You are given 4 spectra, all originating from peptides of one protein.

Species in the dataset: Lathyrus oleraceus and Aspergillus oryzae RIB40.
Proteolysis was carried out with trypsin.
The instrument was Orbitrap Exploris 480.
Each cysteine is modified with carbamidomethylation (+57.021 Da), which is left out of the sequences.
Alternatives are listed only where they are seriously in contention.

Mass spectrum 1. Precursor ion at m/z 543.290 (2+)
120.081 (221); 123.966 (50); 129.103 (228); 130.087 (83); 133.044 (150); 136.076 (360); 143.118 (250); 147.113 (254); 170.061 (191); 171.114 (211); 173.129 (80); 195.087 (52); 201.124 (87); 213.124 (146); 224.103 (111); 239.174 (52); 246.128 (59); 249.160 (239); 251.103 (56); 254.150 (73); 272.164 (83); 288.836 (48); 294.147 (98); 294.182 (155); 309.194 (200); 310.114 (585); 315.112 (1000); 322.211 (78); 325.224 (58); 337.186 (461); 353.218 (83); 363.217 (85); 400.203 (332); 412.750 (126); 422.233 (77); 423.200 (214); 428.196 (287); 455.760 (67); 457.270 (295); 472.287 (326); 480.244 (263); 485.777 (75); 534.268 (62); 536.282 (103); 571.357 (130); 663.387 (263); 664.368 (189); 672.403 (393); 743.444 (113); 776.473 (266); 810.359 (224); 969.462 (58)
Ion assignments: y1 = 147.113, y2 = 294.182, y3 = 422.233, y5 = 663.387, y6 = 776.473, y7 2+ = 457.270, y8 2+ = 485.777, b3 = 310.114, b4 = 423.200, b5 = 536.282, y1-H2O = 129.103, y1-NH3 = 130.087, imm F = 120.081
Suggested sequence: DGHILQQFK
Confidence in the match: 0.99
Other contenders: none

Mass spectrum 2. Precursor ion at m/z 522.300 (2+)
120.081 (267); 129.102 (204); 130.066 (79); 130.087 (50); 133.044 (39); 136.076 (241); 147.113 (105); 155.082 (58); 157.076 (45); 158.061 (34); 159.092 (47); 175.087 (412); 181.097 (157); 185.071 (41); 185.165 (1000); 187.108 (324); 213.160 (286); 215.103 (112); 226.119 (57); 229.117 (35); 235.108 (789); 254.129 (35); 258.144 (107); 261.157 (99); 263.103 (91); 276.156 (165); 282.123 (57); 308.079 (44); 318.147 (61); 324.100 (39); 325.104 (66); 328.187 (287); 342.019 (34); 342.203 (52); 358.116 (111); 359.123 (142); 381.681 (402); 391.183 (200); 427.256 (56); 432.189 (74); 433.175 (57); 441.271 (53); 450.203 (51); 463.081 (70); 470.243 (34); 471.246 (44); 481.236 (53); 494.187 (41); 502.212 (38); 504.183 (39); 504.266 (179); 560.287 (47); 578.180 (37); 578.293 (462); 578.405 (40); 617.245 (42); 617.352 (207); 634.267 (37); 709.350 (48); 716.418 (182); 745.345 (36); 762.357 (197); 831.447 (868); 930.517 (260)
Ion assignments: y1 = 147.113, y2 = 276.156, y3 = 391.183, y4 = 504.266, y5 = 617.352, y6 = 716.418, y7 = 831.447, y8 = 930.517, b2 = 213.160, b3 = 328.187, b4 = 427.256, y1-H2O = 129.102, y1-NH3 = 130.087, y2-H2O = 258.144, a2 = 185.165, internal VD-CO = 187.108, internal VD = 215.103, internal LD = 229.117, internal LLD = 342.203, internal DVLL = 441.271, internal LLDE = 471.246
Suggested sequence: IVDVLLDEK
Confidence in the match: 0.99
Other contenders: none

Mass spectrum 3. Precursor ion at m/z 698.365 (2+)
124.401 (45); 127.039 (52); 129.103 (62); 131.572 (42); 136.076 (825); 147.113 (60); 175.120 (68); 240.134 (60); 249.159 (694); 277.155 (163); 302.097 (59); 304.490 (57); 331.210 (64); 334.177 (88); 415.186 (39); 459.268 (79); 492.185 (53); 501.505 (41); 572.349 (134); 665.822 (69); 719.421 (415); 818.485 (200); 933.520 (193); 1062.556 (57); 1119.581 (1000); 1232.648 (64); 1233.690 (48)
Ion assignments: y1 = 175.120, y3 = 331.210, y4 = 459.268, y5 = 572.349, y6 = 719.421, y7 = 818.485, y8 = 933.520, y9 = 1062.556, y10 = 1119.581, b2 = 277.155, b3 = 334.177, a2 = 249.159, internal GED = 302.097, internal LGED = 415.186, imm Y = 136.076
Suggested sequence: YLGEDVFIQGVR
Confidence in the match: 0.99
Other contenders: none

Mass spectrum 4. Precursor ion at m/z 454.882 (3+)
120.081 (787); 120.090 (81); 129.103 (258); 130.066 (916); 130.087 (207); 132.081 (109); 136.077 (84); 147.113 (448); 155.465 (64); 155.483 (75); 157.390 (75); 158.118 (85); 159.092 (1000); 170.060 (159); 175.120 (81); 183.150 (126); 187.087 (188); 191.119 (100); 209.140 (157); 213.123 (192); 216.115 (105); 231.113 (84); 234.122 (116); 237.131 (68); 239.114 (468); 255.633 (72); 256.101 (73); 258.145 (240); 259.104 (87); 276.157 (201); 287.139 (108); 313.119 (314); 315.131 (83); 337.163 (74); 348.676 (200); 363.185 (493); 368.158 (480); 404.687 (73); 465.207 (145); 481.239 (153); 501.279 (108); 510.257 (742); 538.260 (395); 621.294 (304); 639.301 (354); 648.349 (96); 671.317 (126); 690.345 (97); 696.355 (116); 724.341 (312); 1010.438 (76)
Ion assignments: y1 = 147.113, y2 = 276.157, y3 = 363.185, y4 = 510.257, y4 2+ = 255.633, y5 = 639.301, b2 = 239.114, b3 = 368.158, b4 = 481.239, b5 = 538.260, b6 = 724.341, y1-H2O = 129.103, y1-NH3 = 130.087, y2-H2O = 258.145, y2-NH3 2+ = 130.066, y5-H2O = 621.294, y6-NH3 2+ = 404.687, imm F = 120.081, imm W = 159.092
Suggested sequence: THEIGWEFSEK
Confidence in the match: 0.99
Other contenders: none

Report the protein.
Aminopeptidase (AO090023000645, Q2UGZ9, Aspergillus oryzae).

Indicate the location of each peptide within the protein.
IVDVLLDEK (294-302), YLGEDVFIQGVR (417-428), THEIGWEFSEK (648-658), DGHILQQFK (659-667).

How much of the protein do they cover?
The sequence coverage is 41 of 882 residues, equal to 5%.